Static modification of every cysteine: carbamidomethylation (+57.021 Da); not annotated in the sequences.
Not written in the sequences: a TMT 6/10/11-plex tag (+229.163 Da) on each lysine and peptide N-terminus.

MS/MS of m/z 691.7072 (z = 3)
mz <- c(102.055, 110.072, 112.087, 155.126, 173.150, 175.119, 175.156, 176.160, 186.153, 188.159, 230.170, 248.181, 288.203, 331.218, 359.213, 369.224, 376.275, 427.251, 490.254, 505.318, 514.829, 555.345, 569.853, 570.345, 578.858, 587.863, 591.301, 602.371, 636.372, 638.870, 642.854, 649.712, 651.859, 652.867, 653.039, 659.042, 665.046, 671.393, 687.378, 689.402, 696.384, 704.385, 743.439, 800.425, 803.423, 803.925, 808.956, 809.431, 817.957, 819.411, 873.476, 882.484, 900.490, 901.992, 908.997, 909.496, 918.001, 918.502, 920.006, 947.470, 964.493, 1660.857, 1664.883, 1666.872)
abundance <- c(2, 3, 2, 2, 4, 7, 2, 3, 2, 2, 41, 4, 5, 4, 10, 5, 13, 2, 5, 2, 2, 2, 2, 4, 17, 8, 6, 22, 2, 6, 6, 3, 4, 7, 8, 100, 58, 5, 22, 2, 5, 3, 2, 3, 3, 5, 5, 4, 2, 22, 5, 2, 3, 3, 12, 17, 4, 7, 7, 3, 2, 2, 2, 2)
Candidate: EMTLDQKS[Phospho]PEK [near certain]
Mods: phosphorylation on S8; Molecular formula: C78[13C]12H153N17[15N]3O30PS; Monoisotopic mass: 2072.0833 Da; Matched intensity: 56%; Cleavages seen: 10 of 10; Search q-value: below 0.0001; Neutral mass: 2072.100 Da; Order not fixed by the main ion series: none
Fragment matches:
376.275,y_1
505.318,y_2
602.371,y_3
359.213,b_1
490.254,b_2
591.301,b_3
704.385,b_4
819.411,b_5
947.470,b_6
652.867,b_7^2
671.393,y_4-H3PO4
514.829,y_5-H3PO4^2
578.858,y_6-H3PO4^2
636.372,y_7-H3PO4^2
743.439,y_9-H3PO4^2
808.956,y_10-H3PO4^2
687.378,b_8-H3PO4^2
800.425,b_10-H3PO4^2
331.218,a_1
659.042,parent-H3PO4^3
102.055,immonium E
230.170,whole tag

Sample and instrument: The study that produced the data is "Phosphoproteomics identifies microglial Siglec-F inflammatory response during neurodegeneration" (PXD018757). Organism: Mus musculus. Conditions of this sample: method: TMT labelled, phosphopeptide enrichment, LC-MS/MS. Proteins were subjected to digestion with trypsin. Dissociation method: HCD.